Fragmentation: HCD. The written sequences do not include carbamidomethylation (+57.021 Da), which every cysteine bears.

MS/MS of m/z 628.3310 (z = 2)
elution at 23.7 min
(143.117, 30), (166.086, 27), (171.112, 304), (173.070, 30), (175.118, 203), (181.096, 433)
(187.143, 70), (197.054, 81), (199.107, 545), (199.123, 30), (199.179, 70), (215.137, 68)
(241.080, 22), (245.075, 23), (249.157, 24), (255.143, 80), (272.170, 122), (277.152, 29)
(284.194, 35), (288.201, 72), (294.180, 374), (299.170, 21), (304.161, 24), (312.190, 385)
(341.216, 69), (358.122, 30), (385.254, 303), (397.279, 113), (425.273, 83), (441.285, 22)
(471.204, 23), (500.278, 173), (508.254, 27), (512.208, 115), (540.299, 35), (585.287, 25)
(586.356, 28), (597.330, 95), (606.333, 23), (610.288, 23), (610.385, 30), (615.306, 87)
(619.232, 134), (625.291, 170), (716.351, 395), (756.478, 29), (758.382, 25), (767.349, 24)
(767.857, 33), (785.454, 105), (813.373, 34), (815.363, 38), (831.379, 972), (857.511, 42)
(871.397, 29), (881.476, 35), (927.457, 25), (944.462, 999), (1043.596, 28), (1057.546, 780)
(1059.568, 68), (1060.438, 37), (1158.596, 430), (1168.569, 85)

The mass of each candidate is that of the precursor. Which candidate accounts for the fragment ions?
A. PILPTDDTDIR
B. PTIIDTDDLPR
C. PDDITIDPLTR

The peptide is PTIIDTDDLPR (B).

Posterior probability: 0.99
Fragment annotation:
944.462,y8
831.379,y7
1057.546,y9
199.107,b2
181.096,b2-H2O
1158.596,y10
716.351,y6
312.190,b3
294.180,b3-H2O
171.112,a2
385.254,y3
175.118,y1
500.278,y4
272.170,y2
397.279,a4
615.306,y5
425.273,b4
255.143,y2-NH3
187.143,int TI-CO
215.137,int TI
284.194,a3
540.299,b5
813.373,y7-H2O
871.397,b8